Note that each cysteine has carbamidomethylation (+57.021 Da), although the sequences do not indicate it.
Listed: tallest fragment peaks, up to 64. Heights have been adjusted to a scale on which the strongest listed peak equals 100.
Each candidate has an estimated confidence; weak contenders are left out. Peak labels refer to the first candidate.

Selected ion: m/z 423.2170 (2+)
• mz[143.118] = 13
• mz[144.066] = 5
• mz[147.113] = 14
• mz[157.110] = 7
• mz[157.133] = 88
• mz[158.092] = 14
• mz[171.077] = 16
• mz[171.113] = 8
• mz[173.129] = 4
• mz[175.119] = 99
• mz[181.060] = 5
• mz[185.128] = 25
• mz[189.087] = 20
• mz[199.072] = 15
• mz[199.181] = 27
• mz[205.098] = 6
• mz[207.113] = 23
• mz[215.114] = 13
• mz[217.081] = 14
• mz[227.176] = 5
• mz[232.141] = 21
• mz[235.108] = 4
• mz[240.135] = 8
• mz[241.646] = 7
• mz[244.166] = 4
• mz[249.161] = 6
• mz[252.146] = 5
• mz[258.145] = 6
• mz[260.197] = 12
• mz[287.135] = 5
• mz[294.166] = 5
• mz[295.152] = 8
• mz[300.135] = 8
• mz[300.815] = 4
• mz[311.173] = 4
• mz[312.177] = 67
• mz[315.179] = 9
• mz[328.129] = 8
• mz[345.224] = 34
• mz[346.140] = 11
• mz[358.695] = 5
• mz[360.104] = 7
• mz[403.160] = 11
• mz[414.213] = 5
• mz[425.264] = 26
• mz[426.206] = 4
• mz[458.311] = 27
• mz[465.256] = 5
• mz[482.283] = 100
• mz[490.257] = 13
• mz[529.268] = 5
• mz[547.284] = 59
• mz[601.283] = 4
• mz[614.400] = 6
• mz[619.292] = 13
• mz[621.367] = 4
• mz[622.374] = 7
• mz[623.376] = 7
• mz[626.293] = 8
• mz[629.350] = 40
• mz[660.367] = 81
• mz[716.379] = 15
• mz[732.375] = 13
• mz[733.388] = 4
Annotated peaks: 143.118: GI-CO internal, 158.092: y1-NH3, 171.113: GI internal, 175.119: y1, 189.087: a2, 199.072: b2-H2O, 205.098: FG internal, 207.113: SF-CO internal, 217.081: b2, 235.108: SF internal, 241.646: y4^2, 294.166: y2-H2O, 295.152: y2-NH3, 312.177: y2, 315.179: y5^2, 346.140: b3-H2O, 358.695: y6^2, 403.160: b4-H2O, 414.213: prec-H2O^2, 425.264: y3, 465.256: y4-NH3, 482.283: y4, 629.350: y5, 716.379: y6
Match: ESFGIHR - very high, 99%
Modified residues: none
Precursor mass error: +0.4 ppm
Bonds covered: 6 of 6
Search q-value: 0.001
Organism: Rattus norvegicus
Measured neutral mass: 844.419 Da
Residues whose order the peaks leave open: none

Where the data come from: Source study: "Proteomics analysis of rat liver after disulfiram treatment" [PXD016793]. The sample under study is from Rattus norvegicus. Sample details: strain: Sprague-Dawley; material: liver; treatment: disulfiram; dose: 100 mg/kg body weight; medium: standard diet; time: 12 weeks. Peptides were generated by digestion with trypsin. Acquisition: HCD on Q Exactive.